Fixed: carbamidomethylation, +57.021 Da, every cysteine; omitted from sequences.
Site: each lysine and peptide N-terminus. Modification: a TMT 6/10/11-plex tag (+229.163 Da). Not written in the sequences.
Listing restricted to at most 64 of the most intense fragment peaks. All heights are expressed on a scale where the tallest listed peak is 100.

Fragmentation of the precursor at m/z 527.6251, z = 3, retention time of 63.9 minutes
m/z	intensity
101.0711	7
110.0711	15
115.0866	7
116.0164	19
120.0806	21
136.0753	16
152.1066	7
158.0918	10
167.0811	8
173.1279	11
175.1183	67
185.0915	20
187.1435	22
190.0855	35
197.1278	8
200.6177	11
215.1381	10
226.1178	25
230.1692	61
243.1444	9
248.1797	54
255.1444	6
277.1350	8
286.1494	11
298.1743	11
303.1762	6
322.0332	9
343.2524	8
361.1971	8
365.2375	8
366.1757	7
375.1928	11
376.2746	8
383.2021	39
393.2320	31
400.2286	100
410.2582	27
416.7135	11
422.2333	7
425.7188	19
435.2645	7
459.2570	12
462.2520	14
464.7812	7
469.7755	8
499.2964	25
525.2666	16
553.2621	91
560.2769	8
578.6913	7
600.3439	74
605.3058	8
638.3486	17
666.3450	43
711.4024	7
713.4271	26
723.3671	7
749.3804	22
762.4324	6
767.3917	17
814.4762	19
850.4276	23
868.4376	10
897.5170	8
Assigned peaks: y3 at 400.2286; b2 at 553.2621; y5 at 600.3439; y1 at 175.1183; whole tag at 230.1692; b3 at 666.3450; y3-17 at 383.2021; b1 at 393.2320; y6 at 713.4271; PQ internal at 226.1178; y4 at 499.2964; b5-18 at 850.4276; b4-18 at 749.3804; LT-28 internal at 187.1435; y7 at 814.4762; a3 at 638.3486; b4 at 767.3917; a2 at 525.2666; immonium Y at 136.0753; y3^2 at 200.6177; TVP internal at 298.1743; y2-17 at 286.1494; b5 at 868.4376; LT internal at 215.1381; y1-17 at 158.0918; a1 at 365.2375; y8-18 at 897.5170; VP internal at 197.1278; immonium Q at 101.0711; y2 at 303.1762
Assignment: YCLTTLTVPQR
Posterior probability: 0.99
Lower-ranked matches: none in contention
Calculated mass: 1579.8595 Da
Precursor mass error: -3.8 ppm
Bonds covered: 10 of 10
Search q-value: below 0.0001
Protein: Enhancer of polycomb homolog 1 (Epc1, Q8C9X6)
Taxon: Mus musculus
Stretches of unproven order: none

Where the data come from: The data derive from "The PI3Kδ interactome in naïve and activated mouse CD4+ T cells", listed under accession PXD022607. Species sampled: Mus musculus. Sample conditions: material: CD4+ T cell blasts; extract: streptavidin affinity purification; mixed: p110δ-AviTag vs control pull-down, unstimulated vs TCR-stimulated. Proteolysis was carried out with trypsin. Mass spectrometer: Q Exactive Plus. Fragmentation method: HCD.